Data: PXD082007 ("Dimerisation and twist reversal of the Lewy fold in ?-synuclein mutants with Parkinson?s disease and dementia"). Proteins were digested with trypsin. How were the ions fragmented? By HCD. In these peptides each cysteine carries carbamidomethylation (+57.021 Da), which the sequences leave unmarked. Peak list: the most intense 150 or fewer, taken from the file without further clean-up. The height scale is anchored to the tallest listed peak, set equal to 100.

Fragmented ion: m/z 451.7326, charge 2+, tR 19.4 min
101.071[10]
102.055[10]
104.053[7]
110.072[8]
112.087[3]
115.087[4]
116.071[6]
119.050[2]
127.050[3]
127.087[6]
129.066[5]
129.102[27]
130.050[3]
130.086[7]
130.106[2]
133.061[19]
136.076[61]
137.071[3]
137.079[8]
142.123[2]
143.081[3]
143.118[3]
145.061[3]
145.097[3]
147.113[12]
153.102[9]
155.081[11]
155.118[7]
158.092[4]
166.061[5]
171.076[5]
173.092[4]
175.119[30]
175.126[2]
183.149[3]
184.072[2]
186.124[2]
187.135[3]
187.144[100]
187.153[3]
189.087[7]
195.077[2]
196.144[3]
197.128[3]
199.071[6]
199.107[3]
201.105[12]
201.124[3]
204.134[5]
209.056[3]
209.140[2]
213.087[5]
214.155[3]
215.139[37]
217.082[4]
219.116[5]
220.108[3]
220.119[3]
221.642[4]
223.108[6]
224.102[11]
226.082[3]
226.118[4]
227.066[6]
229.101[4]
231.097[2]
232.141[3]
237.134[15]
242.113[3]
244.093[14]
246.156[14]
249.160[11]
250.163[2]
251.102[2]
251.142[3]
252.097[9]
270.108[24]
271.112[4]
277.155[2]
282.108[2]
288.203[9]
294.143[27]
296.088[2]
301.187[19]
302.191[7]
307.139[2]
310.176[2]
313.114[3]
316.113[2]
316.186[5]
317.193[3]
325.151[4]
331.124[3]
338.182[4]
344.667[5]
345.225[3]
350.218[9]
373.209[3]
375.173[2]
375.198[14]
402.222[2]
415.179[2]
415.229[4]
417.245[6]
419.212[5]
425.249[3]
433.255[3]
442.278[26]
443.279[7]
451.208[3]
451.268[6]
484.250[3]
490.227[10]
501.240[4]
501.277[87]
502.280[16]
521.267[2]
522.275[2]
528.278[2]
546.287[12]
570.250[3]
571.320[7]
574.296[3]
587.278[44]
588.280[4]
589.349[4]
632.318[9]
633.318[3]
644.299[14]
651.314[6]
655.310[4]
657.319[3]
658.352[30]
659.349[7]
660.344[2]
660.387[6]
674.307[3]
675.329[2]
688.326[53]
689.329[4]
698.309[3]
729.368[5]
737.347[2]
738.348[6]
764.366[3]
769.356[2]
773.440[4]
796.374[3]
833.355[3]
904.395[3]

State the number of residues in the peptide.
Its length is 8 residues.

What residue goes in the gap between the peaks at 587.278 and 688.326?
The separation is 101.048, consistent with threonine (T) at residue mass 101.048.

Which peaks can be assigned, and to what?
175.119 [y1+ +R]; 246.156 [y2+ +A]; 375.198 [y3+ +E]; 490.227 [y4+ +D]; 587.278 [y5+ +P]; 294.143 [y5++]; 688.326 [y6+ +T]; 344.667 [y6++]; 215.139 [b2+ +TI]; 316.186 [b3+ +T]; 158.092 [y1-NH3+]; 570.250 [y5-NH3+]; 197.128 [b2-H2O+]; 187.144 [a2+]; 316.113 [int DEA]; 102.055 [imm E]; 112.087 [imm R-NH3]; 588.280 [y5+ isotope]; 689.329 [y6+ isotope]

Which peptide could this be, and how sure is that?
TITPDEAR
How sure: almost certain

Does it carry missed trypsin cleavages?
No.